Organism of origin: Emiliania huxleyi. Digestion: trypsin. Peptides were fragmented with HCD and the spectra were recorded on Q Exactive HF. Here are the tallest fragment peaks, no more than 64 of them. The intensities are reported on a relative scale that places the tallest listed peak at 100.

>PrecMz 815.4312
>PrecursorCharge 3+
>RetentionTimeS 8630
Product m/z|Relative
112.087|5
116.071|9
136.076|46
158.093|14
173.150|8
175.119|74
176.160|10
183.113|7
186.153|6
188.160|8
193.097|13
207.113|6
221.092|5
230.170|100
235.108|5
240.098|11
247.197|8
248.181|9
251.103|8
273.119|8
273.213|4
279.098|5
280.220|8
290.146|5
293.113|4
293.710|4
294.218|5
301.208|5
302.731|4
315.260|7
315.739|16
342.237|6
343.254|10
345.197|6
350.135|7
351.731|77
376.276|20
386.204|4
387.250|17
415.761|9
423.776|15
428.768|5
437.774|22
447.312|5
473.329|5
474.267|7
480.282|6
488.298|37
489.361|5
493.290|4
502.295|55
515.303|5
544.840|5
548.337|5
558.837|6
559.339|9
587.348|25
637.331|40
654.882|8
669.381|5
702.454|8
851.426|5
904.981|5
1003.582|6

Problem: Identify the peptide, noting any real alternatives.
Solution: (+229.16)-K(+229.16)DATEIGYEQVDYAIDR
Conf.: 99%

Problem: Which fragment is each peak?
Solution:
112.087,imm(R-17)
136.076,imm(Y)
158.093,y1-17
175.119,y1
193.097,int(GY-28)
207.113,int(YA-28)
221.092,int(GY)
230.170,cleaved tag
235.108,int(YA)
251.103,int(DY-28)
273.119,y2-17
279.098,int(DY)
290.146,y2
293.113,int(YE)
294.218,b1^2+
350.135,int(GYE)
351.731,b2^2+
386.204,y3-17
387.250,b3^2+
428.768,b4-18^2+
437.774,b4^2+
474.267,y4
493.290,b5-18^2+
502.295,b5^2+
558.837,b6^2+
587.348,b7^2+
637.331,y5
702.454,b2
851.426,y7
1003.582,b5

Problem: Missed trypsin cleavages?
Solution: 1; cleavage was missed after K1.

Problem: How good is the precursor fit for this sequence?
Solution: Theoretical m/z = 815.4285, thus error = +3.3 ppm.

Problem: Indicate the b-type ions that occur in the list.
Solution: b1, b2, b3, b4, b5, b6 and b7.

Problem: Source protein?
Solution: ATP-dependent metalloprotease FtsH (EMIHUDRAFT_427625, R1BZN1), residues 423 to 439 (other genes whose proteins hold it: 1).